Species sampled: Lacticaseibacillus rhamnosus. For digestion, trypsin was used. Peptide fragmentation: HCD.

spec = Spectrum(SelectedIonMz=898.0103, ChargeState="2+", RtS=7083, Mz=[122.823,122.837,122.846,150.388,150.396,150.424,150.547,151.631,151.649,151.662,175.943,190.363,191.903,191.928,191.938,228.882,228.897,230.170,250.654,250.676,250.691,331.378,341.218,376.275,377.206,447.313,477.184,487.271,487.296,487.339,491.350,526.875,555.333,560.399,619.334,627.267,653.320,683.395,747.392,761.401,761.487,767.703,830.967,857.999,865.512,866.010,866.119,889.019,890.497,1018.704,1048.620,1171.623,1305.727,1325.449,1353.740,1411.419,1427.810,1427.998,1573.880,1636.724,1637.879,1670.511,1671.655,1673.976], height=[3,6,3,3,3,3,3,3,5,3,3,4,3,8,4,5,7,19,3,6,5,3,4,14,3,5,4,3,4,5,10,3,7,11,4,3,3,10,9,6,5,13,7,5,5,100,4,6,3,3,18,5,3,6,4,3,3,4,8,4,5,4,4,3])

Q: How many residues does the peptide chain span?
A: Number of residues: 11.

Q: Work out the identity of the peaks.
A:
intact tag 230.170
y1 376.275
b1 377.206
y2 447.313
b3-CH4SO 555.333
y3 560.399
b3 619.334
b4-CH4SO 683.395
b4 747.392
precursor-CH4SO²⁺ 866.010
y7 1048.620
b8-CH4SO 1171.623
y9 1305.727

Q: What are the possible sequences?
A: {"(tmt)-M(ox)LEQPYLDLAK(tmt)": "firm, 99%"}

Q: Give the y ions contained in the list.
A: y1, y2, y3, y7 and y9.